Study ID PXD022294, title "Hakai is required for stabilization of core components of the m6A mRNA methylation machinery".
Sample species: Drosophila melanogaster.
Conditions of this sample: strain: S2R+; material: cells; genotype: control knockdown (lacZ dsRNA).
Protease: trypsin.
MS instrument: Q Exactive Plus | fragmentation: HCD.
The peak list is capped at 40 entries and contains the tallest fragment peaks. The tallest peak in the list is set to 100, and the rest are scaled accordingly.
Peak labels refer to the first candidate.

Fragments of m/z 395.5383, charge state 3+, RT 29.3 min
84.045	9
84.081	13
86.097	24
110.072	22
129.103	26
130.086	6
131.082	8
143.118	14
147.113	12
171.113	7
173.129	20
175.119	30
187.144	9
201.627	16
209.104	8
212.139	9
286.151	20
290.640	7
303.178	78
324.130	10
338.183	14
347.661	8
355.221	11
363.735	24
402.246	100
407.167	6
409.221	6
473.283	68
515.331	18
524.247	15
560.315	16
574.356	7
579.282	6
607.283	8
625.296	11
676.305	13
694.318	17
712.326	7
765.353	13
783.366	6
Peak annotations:
175.119 → y1
303.178 → y2
402.246 → y3
201.627 → y3^2
473.283 → y4
560.315 → y5
338.183 → b3
409.221 → b4
524.247 → b5
625.296 → b6
712.326 → b7
783.366 → b8
286.151 → y2-NH3
607.283 → b6-H2O
694.318 → b7-H2O
347.661 → b7-H2O^2
765.353 → b8-H2O
173.129 → a2
143.118 → int. AV-CO
171.113 → int. AV
209.104 → int. HA
324.130 → int. HAD
84.045 → imm Q-NH3
110.072 → imm H
Leading candidate: TVHADTSAVQR (secure)
Theoretical neutral mass: 1183.5945 Da
Backbone bonds with an ion: 8 of 10
Protein's organism: Drosophila melanogaster
Residues whose order the peaks leave open: T1-H3